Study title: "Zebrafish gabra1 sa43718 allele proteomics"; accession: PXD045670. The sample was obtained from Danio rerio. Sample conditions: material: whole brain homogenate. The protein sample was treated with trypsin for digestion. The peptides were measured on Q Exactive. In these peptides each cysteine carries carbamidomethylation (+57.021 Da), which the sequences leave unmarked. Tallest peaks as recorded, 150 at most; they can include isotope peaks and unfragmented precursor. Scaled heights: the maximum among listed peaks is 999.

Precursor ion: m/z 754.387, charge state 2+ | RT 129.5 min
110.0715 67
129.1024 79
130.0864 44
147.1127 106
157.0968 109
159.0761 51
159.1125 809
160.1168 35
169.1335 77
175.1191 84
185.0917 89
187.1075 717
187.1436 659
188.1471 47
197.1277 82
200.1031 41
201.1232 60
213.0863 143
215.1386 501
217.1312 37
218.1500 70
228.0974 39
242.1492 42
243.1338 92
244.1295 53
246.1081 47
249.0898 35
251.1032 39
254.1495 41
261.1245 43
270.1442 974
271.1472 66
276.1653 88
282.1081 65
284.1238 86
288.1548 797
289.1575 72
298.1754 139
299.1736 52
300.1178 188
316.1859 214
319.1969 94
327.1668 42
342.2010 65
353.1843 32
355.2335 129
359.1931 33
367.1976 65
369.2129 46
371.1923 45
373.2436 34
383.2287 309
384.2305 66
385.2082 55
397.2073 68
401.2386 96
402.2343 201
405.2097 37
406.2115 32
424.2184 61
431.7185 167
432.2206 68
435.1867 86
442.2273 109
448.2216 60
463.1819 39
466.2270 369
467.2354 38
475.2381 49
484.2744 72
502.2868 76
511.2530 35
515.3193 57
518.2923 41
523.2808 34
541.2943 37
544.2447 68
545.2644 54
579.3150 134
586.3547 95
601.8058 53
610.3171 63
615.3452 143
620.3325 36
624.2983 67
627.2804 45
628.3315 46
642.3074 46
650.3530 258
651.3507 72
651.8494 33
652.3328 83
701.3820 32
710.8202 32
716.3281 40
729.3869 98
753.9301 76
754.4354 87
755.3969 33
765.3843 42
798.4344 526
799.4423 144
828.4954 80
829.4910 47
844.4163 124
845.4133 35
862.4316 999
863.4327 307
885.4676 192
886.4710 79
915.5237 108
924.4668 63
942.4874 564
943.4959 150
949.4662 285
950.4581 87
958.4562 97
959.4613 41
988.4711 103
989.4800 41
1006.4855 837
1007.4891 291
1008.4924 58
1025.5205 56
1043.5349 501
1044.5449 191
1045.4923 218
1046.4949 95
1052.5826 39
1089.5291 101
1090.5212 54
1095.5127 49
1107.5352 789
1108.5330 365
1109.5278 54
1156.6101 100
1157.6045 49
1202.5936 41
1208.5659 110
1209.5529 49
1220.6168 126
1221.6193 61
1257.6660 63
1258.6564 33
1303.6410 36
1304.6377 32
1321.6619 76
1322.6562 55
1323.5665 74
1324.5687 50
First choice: SVTLTGSPDAIM[+15.9949]TAK
Certainty: secure
Mods: oxidation on M12; Formula: C63H110N16O24S; Calculated mass: 1506.7600 Da; Backbone bonds with an ion: 13 of 14; Taxon: Danio rerio; Neutral mass: 1506.759 Da
Peak labels: {"147.1127": "y1", "218.1500": "y2", "319.1969": "y3", "466.2270": "y4", "579.3150": "y5", "650.3530": "y6", "765.3843": "y7", "862.4316": "y8", "431.7185": "y8(2+)", "949.4662": "y9", "475.2381": "y9(2+)", "1006.4855": "y10", "1107.5352": "y11", "1220.6168": "y12", "1321.6619": "y13", "187.1075": "b2", "288.1548": "b3", "401.2386": "b4", "502.2868": "b5", "129.1024": "y1-H2O", "130.0864": "y1-NH3", "201.1232": "y2-NH3", "402.2343": "y4-CH4SO", "448.2216": "y4-H2O", "515.3193": "y5-CH4SO", "586.3547": "y6-CH4SO", "701.3820": "y7-CH4SO", "798.4344": "y8-CH4SO", "844.4163": "y8-H2O", "885.4676": "y9-CH4SO", "942.4874": "y10-CH4SO", "988.4711": "y10-H2O", "1043.5349": "y11-CH4SO", "1089.5291": "y11-H2O", "545.2644": "y11-H2O(2+)", "601.8058": "y12-H2O(2+)", "1257.6660": "y13-CH4SO", "652.3328": "y13-H2O(2+)", "270.1442": "b3-H2O", "383.2287": "b4-H2O", "484.2744": "b5-H2O", "541.2943": "b6-H2O", "628.3315": "b7-H2O", "159.1125": "a2", "373.2436": "a4", "159.0761": "TG internal", "187.1436": "TL-CO internal", "197.1277": "TL-H2O internal", "213.0863": "PD internal", "215.1386": "TL internal", "228.0974": "TGS-H2O internal", "246.1081": "TGS internal", "249.0898": "M[+15.9949]T internal", "261.1245": "IM[+15.9949] internal", "284.1238": "PDA internal", "298.1754": "TLT-H2O internal", "316.1859": "TLT internal", "359.1931": "LTGS internal", "397.2073": "PDAI internal", "544.2447": "PDAIM[+15.9949] internal", "160.1168": "a2 13C", "188.1471": "TL-CO internal 13C", "271.1472": "b3-H2O 13C", "289.1575": "b3 13C", "384.2305": "b4-H2O 13C", "432.2206": "y8(2+) 13C", "651.3507": "y6 13C", "799.4423": "y8-CH4SO 13C", "845.4133": "y8-H2O 13C", "863.4327": "y8 13C", "886.4710": "y9-CH4SO 13C", "943.4959": "y10-CH4SO 13C", "989.4800": "y10-H2O 13C", "1007.4891": "y10 13C", "1008.4924": "y10 13C2", "1044.5449": "y11-CH4SO 13C", "1108.5330": "y11 13C", "1109.5278": "y11 13C2", "1221.6193": "y12 13C", "1322.6562": "y13 13C"}
Likely also present: SPDYSNDNPLETR (2+), giving y1 175.1191, b2 185.0917, y2 276.1653, b3 300.1178, y3 405.2097, b4 463.1819, y4 518.2923, y5 615.3452, y6 729.3869, y8 958.4562, y9 1045.4923